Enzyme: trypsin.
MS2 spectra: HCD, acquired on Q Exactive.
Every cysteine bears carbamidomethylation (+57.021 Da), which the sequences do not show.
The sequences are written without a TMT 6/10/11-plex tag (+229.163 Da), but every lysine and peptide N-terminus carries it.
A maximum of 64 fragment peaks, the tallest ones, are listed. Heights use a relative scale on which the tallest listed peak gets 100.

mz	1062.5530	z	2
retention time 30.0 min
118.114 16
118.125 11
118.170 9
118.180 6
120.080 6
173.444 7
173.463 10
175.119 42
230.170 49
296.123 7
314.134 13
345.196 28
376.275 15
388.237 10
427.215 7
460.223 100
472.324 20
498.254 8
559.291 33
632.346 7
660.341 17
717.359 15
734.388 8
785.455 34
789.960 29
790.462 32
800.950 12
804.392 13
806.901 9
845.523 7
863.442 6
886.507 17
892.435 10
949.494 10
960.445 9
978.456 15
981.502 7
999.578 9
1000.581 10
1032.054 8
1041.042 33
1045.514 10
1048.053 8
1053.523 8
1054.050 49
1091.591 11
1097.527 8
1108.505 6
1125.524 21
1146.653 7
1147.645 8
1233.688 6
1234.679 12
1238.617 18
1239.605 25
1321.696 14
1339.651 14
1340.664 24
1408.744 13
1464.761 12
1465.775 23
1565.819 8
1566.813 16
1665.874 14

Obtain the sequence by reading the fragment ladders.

Precursor m/z 1062.5530 at 2+ works out to 2123.091 Da neutral mass.

The y series goes from the C-terminus, and its starting value is water plus a proton (19.018):
y1 175.119: +156.101 = R
y? 472.324: +297.205 = a gap of unknown composition
y? 785.455: +313.131 = a gap of unknown composition
y? 886.507: +101.052 = T
y? 999.578: +113.071 = L/I
y? 1146.653: +147.075 = F
y? 1233.688: +87.035 = S
y? 1464.761: +231.073 = a mass that would fit A + C(+57.02)
y? 1565.819: +101.058 = T
Last y ion to whole peptide (MH+): 558.28 = a gap of unknown composition

In the b series, reading runs from the N-terminus and begins at a proton (1.007):
b1 345.196: +344.189 = D with the terminal +229.16
b2 460.223: +115.027 = D
b3 559.291: +99.068 = V
b4 660.341: +101.050 = T
b5 717.359: +57.018 = G
b6 804.392: +87.033 = S
b8 978.456: +174.064 = possibly S + S
b9 1125.524: +147.068 = F
b10 1238.617: +113.093 = L/I
b11 1339.651: +101.034 = T

From b 804.392, y 1233.688 and the neutral mass: 87.03 = S

The steps fix DDVTGSSSFLT[313.131 Da][297.205 Da]R, where a mass stands for residues that they leave open. I and L are not distinguished.

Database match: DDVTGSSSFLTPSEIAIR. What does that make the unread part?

- PSE: calculated 313.127, observed 313.131
- IAI: calculated 297.205, observed 297.205
The peptide's calculated mass is 2123.095 Da.

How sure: confident, 99%
Fragment matches:
m/z 120.08: F immonium
m/z 175.12: y1
m/z 230.17: tag ion
m/z 296.12: internal PSE-H2O
m/z 314.13: internal PSE
m/z 345.20: b1
m/z 427.22: internal PSEI
m/z 460.22: b2
m/z 472.32: y4
m/z 498.25: internal PSEIA
m/z 559.29: b3
m/z 632.35: a4
m/z 660.34: b4
m/z 717.36: b5
m/z 785.46: y7
m/z 804.39: b6
m/z 886.51: y8
m/z 960.45: b8-H2O
m/z 978.46: b8
m/z 999.58: y9
m/z 1000.58: y9 iso1
m/z 1054.05: parent-NH3^2
m/z 1097.53: a9
m/z 1125.52: b9
m/z 1146.65: y10
m/z 1233.69: y11
m/z 1238.62: b10
m/z 1339.65: b11
m/z 1464.76: y14
m/z 1565.82: y15